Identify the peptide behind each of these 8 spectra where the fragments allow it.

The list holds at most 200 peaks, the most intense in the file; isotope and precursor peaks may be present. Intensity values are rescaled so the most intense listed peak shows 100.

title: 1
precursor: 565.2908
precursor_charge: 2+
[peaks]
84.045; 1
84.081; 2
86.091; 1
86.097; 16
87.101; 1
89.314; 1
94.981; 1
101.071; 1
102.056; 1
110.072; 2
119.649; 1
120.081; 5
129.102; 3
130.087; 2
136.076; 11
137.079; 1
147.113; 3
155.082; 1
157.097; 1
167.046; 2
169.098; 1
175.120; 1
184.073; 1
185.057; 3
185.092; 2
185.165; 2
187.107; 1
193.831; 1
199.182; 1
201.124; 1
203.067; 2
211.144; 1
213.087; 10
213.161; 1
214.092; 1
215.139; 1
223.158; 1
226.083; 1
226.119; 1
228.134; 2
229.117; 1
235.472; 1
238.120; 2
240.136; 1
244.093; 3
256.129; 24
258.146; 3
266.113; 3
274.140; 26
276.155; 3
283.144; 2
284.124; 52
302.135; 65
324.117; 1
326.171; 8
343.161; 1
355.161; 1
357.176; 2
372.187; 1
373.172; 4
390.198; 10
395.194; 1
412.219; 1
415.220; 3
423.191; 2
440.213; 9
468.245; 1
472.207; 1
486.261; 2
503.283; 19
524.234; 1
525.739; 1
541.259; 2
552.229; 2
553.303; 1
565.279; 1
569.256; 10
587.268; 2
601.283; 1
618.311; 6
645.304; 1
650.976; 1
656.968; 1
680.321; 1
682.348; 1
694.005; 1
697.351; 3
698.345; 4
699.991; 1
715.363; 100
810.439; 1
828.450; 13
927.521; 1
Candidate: [Formyl]-SSVIPDLNEK (0.75) or S[Formyl]SVIPDLNEK (0.10) or SS[Formyl]VIPDLNEK (0.10)
The fragments leave the site open.
Assigned peaks for the leading candidate: 147.113: y1 +K; 276.155: y2 +E; 390.198: y3 +N; 503.283: y4 +L; 618.311: y5 +D; 715.363: y6 +P; 828.450: y7 +I; 927.521: y8 +V; 203.067: b2 +[Formyl]-SS; 302.135: b3 +V; 415.220: b4 +I; 129.102: y1-H2O; 130.087: y1-NH3; 258.146: y2-H2O; 372.187: y3-H2O; 373.172: y3-NH3; 486.261: y4-NH3; 601.283: y5-NH3; 697.351: y6-H2O; 810.439: y7-H2O; 185.057: b2-H2O; 284.124: b3-H2O; 274.140: a3; 169.098: internal SV-H2O; 185.092: internal PD-CO; 185.165: internal VI-CO; 187.107: internal SV; 201.124: internal DL-CO; 211.144: internal IP; 213.087: internal PD; 213.161: internal VI; 226.083: internal NE-H2O; 228.134: internal LN; 229.117: internal DL; 244.093: internal NE; 326.171: internal IPD; 343.161: internal DLN; 357.176: internal LNE; 440.213: internal PDLN; 472.207: internal DLNE; 569.256: internal PDLNE; 84.045: E-H2O immonium; 84.081: K-NH3 immonium; 86.097: L/I immonium; 102.056: E immonium; 87.101: L/I immonium isotope; 214.092: internal PD isotope

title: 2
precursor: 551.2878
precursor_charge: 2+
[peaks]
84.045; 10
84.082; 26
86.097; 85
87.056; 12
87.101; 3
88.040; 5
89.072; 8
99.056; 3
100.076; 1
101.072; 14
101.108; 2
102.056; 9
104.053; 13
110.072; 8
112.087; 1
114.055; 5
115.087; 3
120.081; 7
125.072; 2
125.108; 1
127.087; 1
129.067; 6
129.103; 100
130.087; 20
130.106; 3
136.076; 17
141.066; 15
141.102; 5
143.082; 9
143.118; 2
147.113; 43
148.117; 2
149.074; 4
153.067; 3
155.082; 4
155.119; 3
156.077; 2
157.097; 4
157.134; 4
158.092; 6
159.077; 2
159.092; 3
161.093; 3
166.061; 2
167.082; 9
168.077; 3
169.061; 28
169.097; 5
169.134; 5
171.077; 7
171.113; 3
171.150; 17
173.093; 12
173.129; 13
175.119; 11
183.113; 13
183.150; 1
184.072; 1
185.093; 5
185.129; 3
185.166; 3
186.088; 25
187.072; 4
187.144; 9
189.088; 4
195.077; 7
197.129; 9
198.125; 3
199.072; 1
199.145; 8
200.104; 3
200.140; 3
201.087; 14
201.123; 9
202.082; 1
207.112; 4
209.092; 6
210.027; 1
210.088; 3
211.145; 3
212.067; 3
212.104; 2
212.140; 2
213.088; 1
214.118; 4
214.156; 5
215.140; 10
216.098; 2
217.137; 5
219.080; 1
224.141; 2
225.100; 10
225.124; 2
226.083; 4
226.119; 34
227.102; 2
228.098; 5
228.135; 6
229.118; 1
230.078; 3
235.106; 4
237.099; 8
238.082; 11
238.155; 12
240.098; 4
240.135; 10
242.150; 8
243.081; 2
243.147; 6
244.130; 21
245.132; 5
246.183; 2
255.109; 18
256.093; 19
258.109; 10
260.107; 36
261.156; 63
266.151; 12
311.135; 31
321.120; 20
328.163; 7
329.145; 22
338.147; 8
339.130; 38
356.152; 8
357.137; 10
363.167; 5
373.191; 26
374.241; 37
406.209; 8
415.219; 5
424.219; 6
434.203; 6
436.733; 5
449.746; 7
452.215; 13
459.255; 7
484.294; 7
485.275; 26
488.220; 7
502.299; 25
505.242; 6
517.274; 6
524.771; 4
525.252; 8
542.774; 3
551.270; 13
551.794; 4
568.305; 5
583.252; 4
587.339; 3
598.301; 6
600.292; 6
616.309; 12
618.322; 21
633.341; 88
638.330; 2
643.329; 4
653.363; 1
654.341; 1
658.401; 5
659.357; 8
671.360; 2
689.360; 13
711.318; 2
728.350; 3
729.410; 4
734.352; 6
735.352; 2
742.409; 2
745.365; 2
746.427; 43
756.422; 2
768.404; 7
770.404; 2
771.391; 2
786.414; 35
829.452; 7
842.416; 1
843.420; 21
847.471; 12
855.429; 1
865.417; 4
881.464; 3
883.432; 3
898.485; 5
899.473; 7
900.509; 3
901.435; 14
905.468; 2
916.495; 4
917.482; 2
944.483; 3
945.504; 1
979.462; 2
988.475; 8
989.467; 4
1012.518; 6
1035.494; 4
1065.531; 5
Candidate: ANS[Dehydrated]TIMQLNK (0.85)
Precursor error: -3.4 ppm
Residues whose order the peaks leave open: A1-N2
Assigned peaks: 147.113: y1 +K; 261.156: y2 +N; 374.241: y3 +L; 502.299: y4 +Q; 633.341: y5 +M; 746.427: y6 +I; 847.471: y7 +T; 916.495: y8 +S[Dehydrated]; 186.088: b2 +AN; 255.109: b3 +S[Dehydrated]; 129.103: y1-H2O; 130.087: y1-NH3; 243.147: y2-H2O; 244.130: y2-NH3; 485.275: y4-NH3; 616.309: y5-NH3; 898.485: y8-H2O; 899.473: y8-NH3; 449.746: y8-H2O++; 1012.518: y9-H2O; 168.077: b2-H2O; 169.061: b2-NH3; 237.099: b3-H2O; 238.082: b3-NH3; 338.147: b4-H2O; 339.130: b4-NH3; 452.215: b5-NH3; 583.252: b6-NH3; 711.318: b7-NH3; 158.092: a2; 542.774: prec-NH3++; 143.082: internal S[Dehydrated]T-CO; 153.067: internal S[Dehydrated]T-H2O; 156.077: internal NS[Dehydrated]-CO; 166.061: internal NS[Dehydrated]-H2O; 171.077: internal S[Dehydrated]T; 184.072: internal NS[Dehydrated]; 187.144: internal TI-CO; 197.129: internal TI-H2O; 200.140: internal LN-CO; 214.156: internal QL-CO; 215.140: internal TI; 217.137: internal IM-CO; 228.135: internal LN; 242.150: internal QL; 245.132: internal IM; 260.107: internal MQ; 373.191: internal IMQ; 84.045: Q-NH3 immonium; 84.082: K-NH3 immonium; 86.097: L/I immonium; 87.056: N immonium; 101.072: Q immonium; 101.108: K immonium; 104.053: M immonium; 87.101: L/I immonium isotope; 130.106: y1-H2O isotope; 148.117: y1 isotope

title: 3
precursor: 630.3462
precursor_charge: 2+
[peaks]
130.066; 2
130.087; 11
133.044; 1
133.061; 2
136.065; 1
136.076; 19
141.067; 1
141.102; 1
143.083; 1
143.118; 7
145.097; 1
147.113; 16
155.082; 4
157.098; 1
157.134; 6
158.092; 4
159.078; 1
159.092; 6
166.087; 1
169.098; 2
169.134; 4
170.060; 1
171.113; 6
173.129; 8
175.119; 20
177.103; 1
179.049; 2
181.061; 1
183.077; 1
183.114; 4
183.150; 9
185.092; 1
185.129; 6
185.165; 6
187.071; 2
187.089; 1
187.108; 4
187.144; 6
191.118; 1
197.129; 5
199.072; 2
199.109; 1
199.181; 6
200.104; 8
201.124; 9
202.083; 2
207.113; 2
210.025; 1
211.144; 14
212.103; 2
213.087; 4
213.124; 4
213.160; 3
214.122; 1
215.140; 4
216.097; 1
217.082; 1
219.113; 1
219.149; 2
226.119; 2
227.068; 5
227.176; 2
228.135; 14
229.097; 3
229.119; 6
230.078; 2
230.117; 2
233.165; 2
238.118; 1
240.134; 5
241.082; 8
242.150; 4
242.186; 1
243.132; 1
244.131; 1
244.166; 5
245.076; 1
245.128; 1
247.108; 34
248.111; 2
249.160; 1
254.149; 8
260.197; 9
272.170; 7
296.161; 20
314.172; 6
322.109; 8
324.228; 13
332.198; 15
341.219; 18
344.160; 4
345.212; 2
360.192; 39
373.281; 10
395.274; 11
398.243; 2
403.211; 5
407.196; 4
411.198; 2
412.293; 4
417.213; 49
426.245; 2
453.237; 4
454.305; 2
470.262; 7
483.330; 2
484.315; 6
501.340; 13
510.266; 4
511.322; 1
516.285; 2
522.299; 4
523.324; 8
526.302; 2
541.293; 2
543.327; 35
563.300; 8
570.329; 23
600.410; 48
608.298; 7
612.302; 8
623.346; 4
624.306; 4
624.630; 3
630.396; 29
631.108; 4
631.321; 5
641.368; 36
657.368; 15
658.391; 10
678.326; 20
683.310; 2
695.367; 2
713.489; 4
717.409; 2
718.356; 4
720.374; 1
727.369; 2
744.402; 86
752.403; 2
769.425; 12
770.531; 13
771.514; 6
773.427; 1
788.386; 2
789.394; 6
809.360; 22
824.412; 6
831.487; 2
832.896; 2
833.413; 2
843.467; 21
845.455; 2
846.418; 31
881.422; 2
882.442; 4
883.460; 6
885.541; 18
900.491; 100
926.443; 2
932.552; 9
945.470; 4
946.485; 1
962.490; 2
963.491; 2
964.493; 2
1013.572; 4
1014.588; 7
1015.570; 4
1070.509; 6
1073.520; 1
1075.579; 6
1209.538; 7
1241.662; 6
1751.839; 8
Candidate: [Formyl]-FALGVSNPSALR (0.90)
Precursor error: +8.6 ppm
Residues whose order the peaks leave open: F1-A2, P8-L11
Assigned peaks: 175.119: y1 +R; 543.327: y5; 657.368: y6 +N; 744.402: y7 +S; 843.467: y8 +V; 900.491: y9 +G; 1013.572: y10 +L; 247.108: b2 +[Formyl]-FA; 360.192: b3 +L; 417.213: b4 +G; 516.285: b5 +V; 158.092: y1-NH3; 526.302: y5-NH3; 727.369: y7-NH3; 883.460: y9-NH3; 229.097: b2-H2O; 219.113: a2; 332.198: a3; 226.119: internal GVS-H2O; 242.150: internal ALG; 244.131: internal GVS; 341.219: internal ALGV; 248.111: b2 isotope

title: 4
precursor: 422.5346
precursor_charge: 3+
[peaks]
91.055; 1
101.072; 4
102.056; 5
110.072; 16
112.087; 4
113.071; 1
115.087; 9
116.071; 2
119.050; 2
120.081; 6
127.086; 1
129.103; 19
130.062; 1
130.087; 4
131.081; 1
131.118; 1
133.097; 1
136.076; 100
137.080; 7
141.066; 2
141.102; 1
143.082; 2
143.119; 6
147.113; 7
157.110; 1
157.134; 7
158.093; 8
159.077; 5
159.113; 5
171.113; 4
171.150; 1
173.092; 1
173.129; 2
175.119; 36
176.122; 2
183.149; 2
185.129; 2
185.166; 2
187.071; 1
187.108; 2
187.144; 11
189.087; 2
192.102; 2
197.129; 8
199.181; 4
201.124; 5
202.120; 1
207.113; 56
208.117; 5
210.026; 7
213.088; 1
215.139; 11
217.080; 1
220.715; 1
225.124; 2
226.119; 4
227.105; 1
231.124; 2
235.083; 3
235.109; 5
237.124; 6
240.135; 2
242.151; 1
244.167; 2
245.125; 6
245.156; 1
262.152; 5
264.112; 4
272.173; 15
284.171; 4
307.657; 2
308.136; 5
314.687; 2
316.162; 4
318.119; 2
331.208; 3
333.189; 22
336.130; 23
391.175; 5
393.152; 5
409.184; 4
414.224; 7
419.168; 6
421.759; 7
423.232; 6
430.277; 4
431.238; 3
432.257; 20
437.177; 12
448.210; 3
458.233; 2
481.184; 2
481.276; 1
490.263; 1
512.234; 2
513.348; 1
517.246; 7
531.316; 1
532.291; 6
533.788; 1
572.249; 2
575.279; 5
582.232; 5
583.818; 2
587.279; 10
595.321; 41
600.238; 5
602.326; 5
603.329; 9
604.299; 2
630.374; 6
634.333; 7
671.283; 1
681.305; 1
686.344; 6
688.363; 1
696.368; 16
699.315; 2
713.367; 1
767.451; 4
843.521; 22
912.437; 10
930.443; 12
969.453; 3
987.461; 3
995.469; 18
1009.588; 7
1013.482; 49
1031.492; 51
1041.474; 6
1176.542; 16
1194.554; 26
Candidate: AYTD[Dehydrated]HTYVASR (0.85)
Precursor error: -1.3 ppm
Residues whose order the peaks leave open: D4-H5
Assigned peaks: 175.119: y1 +R; 262.152: y2 +S; 333.189: y3 +A; 432.257: y4 +V; 595.321: y5 +Y; 696.368: y6 +T; 930.443: y8 +D[Dehydrated]H; 1031.492: y9 +T; 1194.554: y10 +Y; 235.109: b2 +AY; 671.283: b6; 157.110: y1-H2O; 158.093: y1-NH3; 245.125: y2-NH3; 316.162: y3-NH3; 912.437: y8-H2O; 1013.482: y9-H2O; 1176.542: y10-H2O; 207.113: a2; 131.081: internal AS-CO; 141.066: internal AS-H2O; 143.119: internal VA-CO; 159.077: internal AS; 171.113: internal VA; 235.083: internal D[Dehydrated]H; 318.119: internal TD[Dehydrated]H-H2O; 336.130: internal TD[Dehydrated]H; 437.177: internal TD[Dehydrated]HT; 110.072: H immonium; 112.087: R-NH3 immonium; 136.076: Y immonium; 137.080: Y immonium isotope; 176.122: y1 isotope; 208.117: a2 isotope

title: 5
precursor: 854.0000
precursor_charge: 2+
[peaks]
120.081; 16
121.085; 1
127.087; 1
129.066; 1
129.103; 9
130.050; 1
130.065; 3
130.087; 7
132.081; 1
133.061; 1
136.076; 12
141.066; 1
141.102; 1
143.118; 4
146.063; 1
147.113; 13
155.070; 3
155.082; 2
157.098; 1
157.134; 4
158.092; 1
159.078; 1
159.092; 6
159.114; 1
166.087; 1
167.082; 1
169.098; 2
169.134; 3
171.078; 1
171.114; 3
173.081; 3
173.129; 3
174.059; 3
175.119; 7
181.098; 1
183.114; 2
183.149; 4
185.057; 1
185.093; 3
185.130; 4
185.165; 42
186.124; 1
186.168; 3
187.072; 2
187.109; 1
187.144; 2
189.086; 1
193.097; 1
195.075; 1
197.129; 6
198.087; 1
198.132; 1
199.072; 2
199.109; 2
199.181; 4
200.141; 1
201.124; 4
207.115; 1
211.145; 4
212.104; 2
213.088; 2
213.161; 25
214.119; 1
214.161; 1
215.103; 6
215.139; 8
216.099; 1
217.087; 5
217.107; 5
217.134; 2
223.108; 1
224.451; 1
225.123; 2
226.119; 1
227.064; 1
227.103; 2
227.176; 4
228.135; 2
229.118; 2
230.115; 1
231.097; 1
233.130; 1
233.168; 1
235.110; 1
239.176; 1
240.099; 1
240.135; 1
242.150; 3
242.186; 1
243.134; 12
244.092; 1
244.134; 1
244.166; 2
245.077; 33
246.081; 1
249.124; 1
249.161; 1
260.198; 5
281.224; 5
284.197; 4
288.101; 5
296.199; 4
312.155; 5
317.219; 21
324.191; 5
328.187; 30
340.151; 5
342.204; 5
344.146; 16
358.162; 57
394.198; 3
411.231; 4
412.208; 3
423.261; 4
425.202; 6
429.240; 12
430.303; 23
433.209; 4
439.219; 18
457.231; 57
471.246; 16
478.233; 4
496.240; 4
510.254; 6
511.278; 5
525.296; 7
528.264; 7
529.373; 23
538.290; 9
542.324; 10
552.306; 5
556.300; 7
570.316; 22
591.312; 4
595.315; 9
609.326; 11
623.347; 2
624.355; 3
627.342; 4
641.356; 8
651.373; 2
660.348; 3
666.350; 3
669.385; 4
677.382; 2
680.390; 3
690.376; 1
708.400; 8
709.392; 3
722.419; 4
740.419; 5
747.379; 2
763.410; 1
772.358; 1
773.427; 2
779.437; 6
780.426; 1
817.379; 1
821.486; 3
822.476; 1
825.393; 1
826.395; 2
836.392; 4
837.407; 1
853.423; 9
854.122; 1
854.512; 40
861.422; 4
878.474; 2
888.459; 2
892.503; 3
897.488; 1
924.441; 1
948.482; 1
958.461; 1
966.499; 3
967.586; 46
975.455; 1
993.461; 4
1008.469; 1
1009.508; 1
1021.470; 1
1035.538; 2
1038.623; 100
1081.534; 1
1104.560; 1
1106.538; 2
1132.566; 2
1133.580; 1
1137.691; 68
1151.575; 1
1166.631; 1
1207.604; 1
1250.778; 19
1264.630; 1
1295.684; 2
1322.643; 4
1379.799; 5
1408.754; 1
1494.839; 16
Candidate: LVDELVALD[Dehydrated]IDVLGIK (0.45) or LVDELVALDID[Dehydrated]VLGIK (0.45)
The fragments leave the site open.
Assigned peaks for the leading candidate: 147.113: y1 +K; 260.198: y2 +I; 317.219: y3 +G; 430.303: y4 +L; 529.373: y5 +V; 967.586: y9; 1038.623: y10 +A; 1137.691: y11 +V; 1250.778: y12 +L; 1494.839: y14 +DE; 213.161: b2 +LV; 328.187: b3 +D; 457.231: b4 +E; 570.316: b5 +L; 669.385: b6 +V; 740.419: b7 +A; 129.103: y1-H2O; 130.087: y1-NH3; 242.186: y2-H2O; 439.219: b4-H2O; 552.306: b5-H2O; 651.373: b6-H2O; 185.165: a2; 542.324: a5; 143.118: internal VA-CO; 157.134: internal AL-CO; 171.114: internal VA; 185.130: internal AL; 187.109: internal VD-CO; 201.124: internal ID-CO; 215.103: internal VD; 215.139: internal EL-CO; 225.123: internal EL-H2O; 229.118: internal ID; 243.134: internal EL; 245.077: internal DE; 284.197: internal LVA; 324.191: internal LD[Dehydrated]I; 340.151: internal DEL-H2O; 342.204: internal ELV; 344.146: internal VDE; 358.162: internal DEL; 425.202: internal D[Dehydrated]IDV; 186.168: a2 isotope; 214.161: b2 isotope; 246.081: internal DE isotope

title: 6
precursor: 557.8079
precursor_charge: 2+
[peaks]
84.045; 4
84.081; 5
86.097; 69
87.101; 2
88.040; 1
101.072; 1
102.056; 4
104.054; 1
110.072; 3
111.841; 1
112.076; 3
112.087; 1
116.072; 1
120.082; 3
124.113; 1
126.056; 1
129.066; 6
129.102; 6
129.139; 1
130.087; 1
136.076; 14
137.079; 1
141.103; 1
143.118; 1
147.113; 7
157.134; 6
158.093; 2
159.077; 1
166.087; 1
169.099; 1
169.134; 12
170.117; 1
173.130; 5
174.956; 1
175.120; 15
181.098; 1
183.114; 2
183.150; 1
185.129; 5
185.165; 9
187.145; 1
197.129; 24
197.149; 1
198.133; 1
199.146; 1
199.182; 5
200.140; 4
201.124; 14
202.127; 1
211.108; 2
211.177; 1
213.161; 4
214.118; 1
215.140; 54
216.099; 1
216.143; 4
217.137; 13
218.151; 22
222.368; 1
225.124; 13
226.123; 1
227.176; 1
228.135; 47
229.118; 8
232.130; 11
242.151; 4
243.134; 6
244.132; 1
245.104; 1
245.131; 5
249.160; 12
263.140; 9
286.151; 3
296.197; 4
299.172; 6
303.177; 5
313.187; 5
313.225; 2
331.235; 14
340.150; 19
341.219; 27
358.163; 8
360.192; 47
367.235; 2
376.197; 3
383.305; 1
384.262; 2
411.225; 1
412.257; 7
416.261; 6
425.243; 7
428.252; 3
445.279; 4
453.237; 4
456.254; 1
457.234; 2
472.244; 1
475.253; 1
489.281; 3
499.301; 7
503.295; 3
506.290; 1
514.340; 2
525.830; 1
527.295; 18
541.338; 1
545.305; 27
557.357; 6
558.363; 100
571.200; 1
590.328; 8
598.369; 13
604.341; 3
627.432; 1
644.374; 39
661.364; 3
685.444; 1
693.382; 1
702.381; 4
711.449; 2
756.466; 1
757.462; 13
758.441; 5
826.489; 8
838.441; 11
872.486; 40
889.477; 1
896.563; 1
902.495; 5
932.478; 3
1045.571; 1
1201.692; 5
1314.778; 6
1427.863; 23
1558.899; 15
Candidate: EIDLVT[Formyl]LQR (0.90)
Precursor error: -1.6 ppm
Residues whose order the peaks leave open: E1-I2
Assigned peaks: 175.120: y1 +R; 303.177: y2 +Q; 416.261: y3 +L; 545.305: y4 +T[Formyl]; 644.374: y5 +V; 757.462: y6 +L; 872.486: y7 +D; 243.134: b2 +EI; 358.163: b3 +D; 158.093: y1-NH3; 286.151: y2-NH3; 527.295: y4-H2O; 225.124: b2-H2O; 340.150: b3-H2O; 453.237: b4-H2O; 102.056: a1; 215.140: a2; 84.045: E-H2O immonium; 86.097: L/I immonium; 88.040: D immonium; 101.072: Q immonium; 112.087: R-NH3 immonium; 87.101: L/I immonium isotope; 216.143: a2 isotope

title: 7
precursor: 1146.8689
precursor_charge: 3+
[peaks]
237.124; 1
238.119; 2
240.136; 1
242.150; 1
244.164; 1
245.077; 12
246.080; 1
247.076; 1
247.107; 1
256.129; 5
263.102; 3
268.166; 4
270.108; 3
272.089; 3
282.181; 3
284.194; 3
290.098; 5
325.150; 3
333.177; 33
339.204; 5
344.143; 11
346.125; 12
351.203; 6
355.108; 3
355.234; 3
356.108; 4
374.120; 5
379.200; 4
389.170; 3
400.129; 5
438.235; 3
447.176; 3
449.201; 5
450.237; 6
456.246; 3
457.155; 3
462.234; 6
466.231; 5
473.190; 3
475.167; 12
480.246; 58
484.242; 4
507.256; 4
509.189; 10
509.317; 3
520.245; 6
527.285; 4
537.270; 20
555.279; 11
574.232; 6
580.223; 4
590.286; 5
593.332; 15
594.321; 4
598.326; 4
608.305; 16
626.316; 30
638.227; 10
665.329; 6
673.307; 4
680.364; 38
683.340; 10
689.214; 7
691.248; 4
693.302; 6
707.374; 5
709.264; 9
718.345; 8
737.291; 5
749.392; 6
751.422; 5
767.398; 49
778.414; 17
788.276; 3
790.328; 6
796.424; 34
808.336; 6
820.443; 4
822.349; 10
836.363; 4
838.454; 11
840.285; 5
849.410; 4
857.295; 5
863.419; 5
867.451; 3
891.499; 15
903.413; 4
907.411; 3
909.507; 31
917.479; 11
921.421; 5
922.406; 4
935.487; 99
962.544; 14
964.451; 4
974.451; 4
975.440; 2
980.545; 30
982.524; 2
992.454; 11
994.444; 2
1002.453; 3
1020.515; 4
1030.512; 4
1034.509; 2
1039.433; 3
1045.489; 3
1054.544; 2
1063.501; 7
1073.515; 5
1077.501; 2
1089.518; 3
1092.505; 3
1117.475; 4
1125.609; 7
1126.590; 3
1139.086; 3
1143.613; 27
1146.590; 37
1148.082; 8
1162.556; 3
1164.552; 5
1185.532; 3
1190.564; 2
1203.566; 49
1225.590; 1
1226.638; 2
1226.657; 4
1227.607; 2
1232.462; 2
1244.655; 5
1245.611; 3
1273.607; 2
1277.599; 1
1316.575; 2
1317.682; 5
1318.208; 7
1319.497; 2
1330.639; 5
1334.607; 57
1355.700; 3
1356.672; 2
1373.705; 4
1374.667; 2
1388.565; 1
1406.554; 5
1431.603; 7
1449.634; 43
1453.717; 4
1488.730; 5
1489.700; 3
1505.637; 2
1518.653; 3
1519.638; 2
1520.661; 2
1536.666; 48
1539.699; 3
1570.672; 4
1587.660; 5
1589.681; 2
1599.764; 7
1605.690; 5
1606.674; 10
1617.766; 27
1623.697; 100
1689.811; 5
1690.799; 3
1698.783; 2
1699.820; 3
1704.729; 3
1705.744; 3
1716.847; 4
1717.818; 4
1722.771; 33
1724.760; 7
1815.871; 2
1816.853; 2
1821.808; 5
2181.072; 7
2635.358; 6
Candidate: ASEGPLAGILAYTEDEVVSSDMNGN[Ammonia-loss]PASSIFDAK (0.35) or ASEGPLAGILAYTEDEVVSSDMN[Ammonia-loss]GNPASSIFDAK (0.35)
The fragments leave the site open.
Assigned peaks for the leading candidate: 333.177: y3 +DAK; 480.246: y4 +F; 593.332: y5 +I; 680.364: y6 +S; 767.398: y7 +S; 935.487: y9 +PA; 1089.518: y11 +GN[Ammonia-loss]; 1203.566: y12 +N; 1334.607: y13 +M; 1449.634: y14 +D; 1536.666: y15 +S; 1623.697: y16 +S; 1722.771: y17 +V; 555.279: b6; 626.316: b7 +A; 683.340: b8 +G; 796.424: b9 +I; 909.507: b10 +L; 980.545: b11 +A; 1143.613: b12 +Y; 1244.655: b13 +T; 1373.705: b14 +E; 1488.730: b15 +D; 1617.766: b16 +E; 1716.847: b17 +V; 462.234: y4-H2O; 749.392: y7-H2O; 917.479: y9-H2O; 1518.653: y15-H2O; 1519.638: y15-NH3; 1605.690: y16-H2O; 1606.674: y16-NH3; 1705.744: y17-NH3; 270.108: b3-H2O; 537.270: b6-H2O; 608.305: b7-H2O; 665.329: b8-H2O; 778.414: b9-H2O; 891.499: b10-H2O; 962.544: b11-H2O; 1125.609: b12-H2O; 1226.638: b13-H2O; 1355.700: b14-H2O; 1599.764: b16-H2O; 527.285: a6; 238.119: internal PAS-H2O; 242.150: internal LAG; 245.077: internal ED; 247.076: internal DM; 256.129: internal PAS; 263.102: internal FD; 268.166: internal GPL; 272.089: internal SSD-H2O; 282.181: internal PLA; 290.098: internal SSD; 339.204: internal GPLA; 346.125: internal TED; 355.234: internal LAGI; 356.108: internal EDE-H2O; 374.120: internal EDE; 389.170: internal VSSD; 400.129: internal MNGN[Ammonia-loss]; 456.246: internal PASSI; 473.190: internal EDEV; 475.167: internal TEDE; 509.189: internal YTED; 246.080: internal ED isotope

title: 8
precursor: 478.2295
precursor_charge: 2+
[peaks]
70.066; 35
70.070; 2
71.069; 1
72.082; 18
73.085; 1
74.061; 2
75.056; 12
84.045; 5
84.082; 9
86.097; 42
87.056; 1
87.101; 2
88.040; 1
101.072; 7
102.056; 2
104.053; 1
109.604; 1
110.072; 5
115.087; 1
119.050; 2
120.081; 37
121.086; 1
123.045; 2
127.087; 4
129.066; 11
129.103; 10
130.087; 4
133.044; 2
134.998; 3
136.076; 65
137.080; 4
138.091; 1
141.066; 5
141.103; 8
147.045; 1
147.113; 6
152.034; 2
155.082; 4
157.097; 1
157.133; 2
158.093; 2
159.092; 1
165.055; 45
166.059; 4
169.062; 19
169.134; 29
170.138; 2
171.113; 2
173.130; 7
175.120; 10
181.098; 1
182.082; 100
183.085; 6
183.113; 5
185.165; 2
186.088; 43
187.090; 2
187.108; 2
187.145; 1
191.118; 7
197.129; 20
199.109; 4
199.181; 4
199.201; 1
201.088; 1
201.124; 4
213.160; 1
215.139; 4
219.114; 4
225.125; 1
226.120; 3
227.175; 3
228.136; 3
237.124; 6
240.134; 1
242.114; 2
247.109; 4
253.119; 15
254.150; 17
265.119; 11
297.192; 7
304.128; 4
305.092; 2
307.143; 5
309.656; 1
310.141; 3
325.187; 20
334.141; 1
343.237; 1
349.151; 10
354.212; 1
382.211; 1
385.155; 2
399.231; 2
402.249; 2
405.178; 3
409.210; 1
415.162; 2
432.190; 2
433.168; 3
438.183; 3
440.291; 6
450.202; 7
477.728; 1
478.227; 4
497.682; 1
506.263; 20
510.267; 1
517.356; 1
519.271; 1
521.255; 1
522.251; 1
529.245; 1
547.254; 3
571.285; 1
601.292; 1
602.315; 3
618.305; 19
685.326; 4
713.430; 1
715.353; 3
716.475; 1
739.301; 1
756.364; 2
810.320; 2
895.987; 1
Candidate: GQYTPVGAY (0.99)
Precursor error: -0.3 ppm
Specificity: one end was not made by the enzyme
Residues whose order the peaks leave open: G1-Q2
Assigned peaks: 182.082: y1 +Y; 253.119: y2 +A; 310.141: y3 +G; 409.210: y4 +V; 506.263: y5 +P; 186.088: b2 +GQ; 349.151: b3 +Y; 450.202: b4 +T; 547.254: b5 +P; 169.062: b2-NH3; 432.190: b4-H2O; 433.168: b4-NH3; 529.245: b5-H2O; 685.326: b7-H2O; 756.364: b8-H2O; 158.093: a2; 129.066: internal GA; 129.103: internal VG-CO; 157.097: internal VG; 169.134: internal PV-CO; 171.113: internal TP-CO; 181.098: internal TP-H2O; 197.129: internal PV; 199.109: internal TP; 228.136: internal VGA; 237.124: internal YT-CO; 247.109: internal YT-H2O; 254.150: internal PVG; 265.119: internal YT; 325.187: internal PVGA; 70.066: P immonium; 72.082: V immonium; 74.061: T immonium; 84.045: Q-NH3 immonium; 101.072: Q immonium; 136.076: Y immonium; 71.069: P immonium isotope; 73.085: V immonium isotope; 137.080: Y immonium isotope; 170.138: internal PV-CO isotope; 183.085: y1 isotope; 187.090: b2 isotope

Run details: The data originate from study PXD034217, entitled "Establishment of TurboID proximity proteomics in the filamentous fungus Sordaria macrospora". The analysed material came from Sordaria macrospora. Digestion protease: trypsin. Acquisition instrument: Q Exactive HF. The software merged each recognised isotope cluster into one peak at charge 1.